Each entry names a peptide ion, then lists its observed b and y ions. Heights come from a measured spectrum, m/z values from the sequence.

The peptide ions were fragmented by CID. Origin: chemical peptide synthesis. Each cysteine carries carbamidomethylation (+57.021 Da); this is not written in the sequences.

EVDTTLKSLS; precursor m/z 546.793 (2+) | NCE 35
219.1339 8 y2
229.1183 10 b2
306.1660 6 y3
344.1452 4 b3
375.2238 2 y7++
432.7373 6 y8++
434.2609 52 y4
437.7295 4 b8++
445.1929 12 b4
482.2715 6 y9++
494.2715 100 b9++
648.3926 40 y6
659.3246 15 b6
749.4404 17 y7
787.4196 10 b7
864.4673 54 y8
874.4517 17 b8
987.5357 35 b9

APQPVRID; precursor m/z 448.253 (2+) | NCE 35
134.0448 1 y1
169.0972 6 b2
247.1288 5 y2
297.1557 8 b3
325.1927 3 b6++
364.2085 5 y6++
381.7347 11 b7++
403.2299 12 y3
412.7349 55 y7++
493.2769 2 b5
502.2984 3 y4
599.3511 100 y5
649.3780 3 b6
727.4097 18 y6

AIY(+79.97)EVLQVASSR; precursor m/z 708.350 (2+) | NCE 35
262.1510 11 y2
349.1830 87 y3
420.2201 84 y4
428.1581 15 b3
519.2885 62 y5
557.2007 21 b4
616.2896 12 y10++
647.3471 64 y6
656.2691 50 b5
672.8316 6 y11++
760.4312 58 y7
769.3532 43 b6
859.4996 18 y8
897.4117 38 b7
988.5422 17 y9
996.4802 74 b8
1067.5173 100 b9
1154.5493 13 b10
1231.5719 18 y10
1241.5813 3 b11

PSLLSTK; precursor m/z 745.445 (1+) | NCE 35
248.1605 7 y2
298.1761 72 b3
335.1925 100 y3
411.2602 91 b4
448.2766 71 y4
498.2922 48 b5
561.3607 61 y5
599.3399 38 b6
648.3926 33 y6

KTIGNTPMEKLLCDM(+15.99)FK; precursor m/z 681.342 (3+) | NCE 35
230.1499 2 b2
257.6528 1 b5++
294.1812 4 y2
343.2340 2 b3
356.7030 2 b7++
358.6407 3 y5++
400.2554 2 b4
415.1828 1 y6++
422.2233 1 b8++
441.2166 10 y3
471.7248 2 y7++
486.7446 5 b9++
514.2984 5 b5
535.7723 7 y8++
550.7921 5 b10++
556.2436 5 y4
600.2936 4 y9++
607.3341 14 b11++
615.3461 9 b6
663.8762 31 b12++
665.8138 8 y10++
712.3988 3 b7
714.3402 15 y11++
716.2742 21 y5
743.8915 3 b13++
764.8641 6 y12++
801.4049 15 b14++
821.8855 5 y13++
829.3583 27 y6
843.4393 13 b8
850.3962 34 y14++
874.9226 22 b15++
906.9383 32 y15++
942.4423 19 y7
948.4568 22 b16++
957.4621 100 y16++
972.4819 11 b9
1070.5374 3 y8
1100.5769 4 b10
1199.5798 2 y9
1427.6731 3 y11